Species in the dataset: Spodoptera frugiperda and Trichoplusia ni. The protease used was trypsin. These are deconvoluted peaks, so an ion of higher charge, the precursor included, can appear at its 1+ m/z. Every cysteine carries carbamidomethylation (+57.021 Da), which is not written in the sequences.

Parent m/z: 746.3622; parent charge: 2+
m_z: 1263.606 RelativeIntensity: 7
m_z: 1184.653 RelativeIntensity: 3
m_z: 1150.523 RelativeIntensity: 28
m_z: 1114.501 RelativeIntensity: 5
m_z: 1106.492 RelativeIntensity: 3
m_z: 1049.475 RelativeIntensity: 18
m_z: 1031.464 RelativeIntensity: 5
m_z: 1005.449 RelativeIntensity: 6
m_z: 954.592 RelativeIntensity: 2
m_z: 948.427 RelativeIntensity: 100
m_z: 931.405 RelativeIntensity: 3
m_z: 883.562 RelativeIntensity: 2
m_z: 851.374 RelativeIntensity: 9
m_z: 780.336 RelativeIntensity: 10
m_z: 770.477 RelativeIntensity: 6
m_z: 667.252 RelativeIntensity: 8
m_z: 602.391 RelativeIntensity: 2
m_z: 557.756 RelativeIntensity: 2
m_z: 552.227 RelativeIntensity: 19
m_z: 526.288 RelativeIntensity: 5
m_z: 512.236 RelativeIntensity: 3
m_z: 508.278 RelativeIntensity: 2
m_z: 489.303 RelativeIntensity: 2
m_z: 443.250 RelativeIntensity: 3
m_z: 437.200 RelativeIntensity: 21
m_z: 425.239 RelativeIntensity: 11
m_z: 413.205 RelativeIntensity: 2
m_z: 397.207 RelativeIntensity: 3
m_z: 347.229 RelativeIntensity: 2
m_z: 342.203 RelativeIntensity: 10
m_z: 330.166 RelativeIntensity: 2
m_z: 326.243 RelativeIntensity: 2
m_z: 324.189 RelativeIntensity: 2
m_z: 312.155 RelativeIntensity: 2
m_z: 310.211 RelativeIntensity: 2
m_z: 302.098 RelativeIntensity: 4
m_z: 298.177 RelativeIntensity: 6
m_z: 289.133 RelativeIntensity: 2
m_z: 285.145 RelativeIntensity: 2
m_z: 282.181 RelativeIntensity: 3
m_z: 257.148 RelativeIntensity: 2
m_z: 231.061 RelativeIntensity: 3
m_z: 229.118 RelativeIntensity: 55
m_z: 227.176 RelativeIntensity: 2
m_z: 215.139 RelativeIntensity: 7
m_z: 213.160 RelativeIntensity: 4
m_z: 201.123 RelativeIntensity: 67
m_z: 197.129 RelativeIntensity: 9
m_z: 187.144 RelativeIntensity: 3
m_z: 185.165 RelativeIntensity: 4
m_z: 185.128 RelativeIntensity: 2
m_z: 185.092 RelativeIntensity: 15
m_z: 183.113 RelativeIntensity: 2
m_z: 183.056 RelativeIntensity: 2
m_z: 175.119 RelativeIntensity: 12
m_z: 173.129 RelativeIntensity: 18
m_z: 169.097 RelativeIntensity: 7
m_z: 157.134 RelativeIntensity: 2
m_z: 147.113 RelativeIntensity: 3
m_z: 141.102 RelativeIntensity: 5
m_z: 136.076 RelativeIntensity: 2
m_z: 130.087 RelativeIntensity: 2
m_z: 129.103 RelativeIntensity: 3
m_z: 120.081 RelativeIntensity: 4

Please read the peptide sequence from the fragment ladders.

At charge 2+, a precursor m/z of 746.3622 gives a neutral mass of 1490.710 Da.

From a start of water plus a proton (19.018), the y ions read from the C-terminal end:
y1 175.119: +156.101 = R
y3 437.200: +262.081 = tentatively D + F, or D + M(+15.99), or M + M, order unknown
y4 552.227: +115.027 = D
y5 667.252: +115.025 = D
y6 780.336: +113.084 = L/I
y7 851.374: +71.038 = A
y8 948.427: +97.053 = P
y9 1049.475: +101.048 = T
y10 1150.523: +101.048 = T
y11 1263.606: +113.083 = L/I
Delta (MH+ - last y): 228.11 = tentatively D + L/I, or E + V, or M + P, order unknown

For the b series, read from the N-terminus and start from a proton (1.007):
b2 229.118: +228.111 = tentatively D + L/I, or E + V, or M + P, order unknown
b3 342.203: +113.085 = L/I
b4 443.250: +101.047 = T

So far the sequence reads [gap 228.111]LTTPALDD[gap 262.081]R, with masses in place of the unread parts. Any L could be I.

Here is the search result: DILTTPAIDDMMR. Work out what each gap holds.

Gap 228.111 -> DI (228.111)
Gap 262.081 -> MM (262.081)
Total: 1490.711 Da calculated, 1490.710 Da from the precursor.

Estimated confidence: very strong
Labelled peaks:
- 175.119: y1
- 437.200: y3
- 552.227: y4
- 667.252: y5
- 780.336: y6
- 851.374: y7
- 948.427: y8
- 1049.475: y9
- 1150.523: y10
- 1263.606: y11
- 229.118: b2
- 342.203: b3
- 443.250: b4
- 289.133: y2-NH3
- 931.405: y8-NH3
- 1031.464: y9-H2O
- 324.189: b3-H2O
- 425.239: b4-H2O
- 526.288: b5-H2O
- 201.123: a2
- 141.102: internal PA-CO
- 157.134: internal AI-CO
- 169.097: internal PA
- 185.128: internal AI
- 187.144: internal LT-CO
- 197.129: internal LT-H2O
- 215.139: internal LT
- 227.176: internal IL
- 231.061: internal DD
- 282.181: internal PAI
- 397.207: internal PAID
- 512.236: internal PAIDD